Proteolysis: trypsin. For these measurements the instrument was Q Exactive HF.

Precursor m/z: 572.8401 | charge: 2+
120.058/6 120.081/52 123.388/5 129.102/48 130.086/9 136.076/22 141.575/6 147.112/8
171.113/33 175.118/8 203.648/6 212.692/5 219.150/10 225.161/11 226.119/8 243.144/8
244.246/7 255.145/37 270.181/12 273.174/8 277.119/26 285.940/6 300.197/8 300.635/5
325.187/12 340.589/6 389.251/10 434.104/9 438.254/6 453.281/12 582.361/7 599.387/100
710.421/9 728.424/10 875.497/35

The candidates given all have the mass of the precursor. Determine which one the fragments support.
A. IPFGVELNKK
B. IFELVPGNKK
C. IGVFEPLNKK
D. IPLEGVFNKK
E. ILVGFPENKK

Option: C; peptide: IGVFEPLNKK. Ion types: b and y; matched: 2 for A, 2 for B, 9 for C, 2 for D and 2 for E.

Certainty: 99%
Fragment ions: {"imm F": 120.08, "y1-H2O": 129.10, "y1-NH3": 130.09, "y1": 147.11, "b2": 171.11, "NK internal": 243.14, "b3": 270.18, "FE internal": 277.12, "y5++": 300.20, "PLN internal": 325.19, "y3": 389.25, "y7++": 438.25, "PLNK internal": 453.28, "y5-NH3": 582.36, "y5": 599.39, "y6-H2O": 710.42, "y6": 728.42, "y7": 875.50}